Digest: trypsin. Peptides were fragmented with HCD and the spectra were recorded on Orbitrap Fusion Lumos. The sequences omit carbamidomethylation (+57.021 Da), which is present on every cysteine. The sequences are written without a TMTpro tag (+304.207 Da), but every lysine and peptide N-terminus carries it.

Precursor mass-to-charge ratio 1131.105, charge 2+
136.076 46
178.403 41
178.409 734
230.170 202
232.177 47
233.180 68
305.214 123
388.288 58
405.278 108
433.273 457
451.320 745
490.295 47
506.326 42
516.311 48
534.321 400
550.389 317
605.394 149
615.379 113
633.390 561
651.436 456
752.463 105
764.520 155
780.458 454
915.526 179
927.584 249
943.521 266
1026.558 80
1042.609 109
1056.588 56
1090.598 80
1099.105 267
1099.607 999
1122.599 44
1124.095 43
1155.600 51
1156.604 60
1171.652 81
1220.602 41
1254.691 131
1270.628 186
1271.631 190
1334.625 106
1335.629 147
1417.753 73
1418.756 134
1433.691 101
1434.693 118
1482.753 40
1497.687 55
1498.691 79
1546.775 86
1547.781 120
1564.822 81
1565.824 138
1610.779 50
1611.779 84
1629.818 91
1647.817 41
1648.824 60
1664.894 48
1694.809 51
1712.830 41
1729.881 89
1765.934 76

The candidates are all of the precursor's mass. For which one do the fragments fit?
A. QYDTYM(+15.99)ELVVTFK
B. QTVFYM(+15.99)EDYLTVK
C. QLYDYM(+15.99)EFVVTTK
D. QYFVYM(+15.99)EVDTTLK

(B)

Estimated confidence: 99%
Peak annotations: 451.320: y1 | 633.390: b3 | 433.273: b1 | 651.436: y3 | 780.458: b4 | 534.321: b2 | 550.389: y2 | 1099.105: prec-CH4SO^2 | 943.521: b5 | 927.584: y5 | 1271.631: b8-CH4SO 13C | 1270.628: b8-CH4SO | 915.526: a5 | 764.520: y4 | 605.394: a3 | 1335.629: b8 13C | 1565.824: y10-CH4SO 13C | 1254.691: y8-CH4SO | 305.214: cleaved tag | 1547.781: b10-CH4SO 13C | 1434.693: b9-CH4SO 13C | 615.379: b3-H2O | 1042.609: y6 | 405.278: a1 | 1334.625: b8 | 752.463: a4 | 1433.691: b9-CH4SO | 1546.775: b10-CH4SO | 1611.779: b10 13C | 1564.822: y10-CH4SO | 1171.652: y7 | 1026.558: b6-CH4SO | 1498.691: b9 13C | 1417.753: y9-CH4SO | 1648.824: b11-CH4SO 13C | 1156.604: b7-CH4SO 13C | 1497.687: b9 | 1694.809: b11-NH3 | 1155.600: b7-CH4SO | 1610.779: b10 | 516.311: b2-H2O | 136.076: Y immonium | 1122.599: prec-NH3^2 | 506.326: a2 | 1647.817: b11-CH4SO